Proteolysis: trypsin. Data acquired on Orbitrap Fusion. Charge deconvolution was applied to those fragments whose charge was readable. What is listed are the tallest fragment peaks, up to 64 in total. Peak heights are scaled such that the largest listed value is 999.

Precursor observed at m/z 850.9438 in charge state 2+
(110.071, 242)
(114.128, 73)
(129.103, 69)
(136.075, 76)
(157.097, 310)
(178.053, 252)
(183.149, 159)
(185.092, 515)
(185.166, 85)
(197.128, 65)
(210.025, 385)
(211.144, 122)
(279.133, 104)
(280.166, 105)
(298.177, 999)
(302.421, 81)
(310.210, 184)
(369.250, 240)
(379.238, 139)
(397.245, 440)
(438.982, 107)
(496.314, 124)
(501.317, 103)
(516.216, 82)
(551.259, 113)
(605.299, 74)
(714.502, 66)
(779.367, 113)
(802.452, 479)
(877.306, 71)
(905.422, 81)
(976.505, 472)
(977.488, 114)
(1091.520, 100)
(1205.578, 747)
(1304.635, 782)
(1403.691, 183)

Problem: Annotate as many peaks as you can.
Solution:
y4 501.32
y7 802.45
y8 976.51
y9 1091.52
y10 1205.58
y11 1304.64
y12 1403.69
b2 185.09
b3 298.18
b4 397.25
b5 496.31
b3-H2O 280.17
b4-H2O 379.24
a2 157.10
a4 369.25
PI-CO internal 183.15
PI internal 211.14
PIV internal 310.21

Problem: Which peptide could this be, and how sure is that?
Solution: SPIVVNDC(+71.04)PGFLVNR
Confidence: 90%
Other contenders: n/a

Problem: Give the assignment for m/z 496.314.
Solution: The signal at m/z 496.314 is annotated b5: the first 5 residues (SPIVV), charge 1+.

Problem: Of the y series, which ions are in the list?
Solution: y4, y7, y8, y9, y10, y11 and y12.

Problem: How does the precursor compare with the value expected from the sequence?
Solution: The m/z should be 850.9431 in theory, so the error is +0.9 ppm.

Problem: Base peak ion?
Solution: That peak, m/z 298.177, is b3: the first 3 residues (SPI), charge 1+.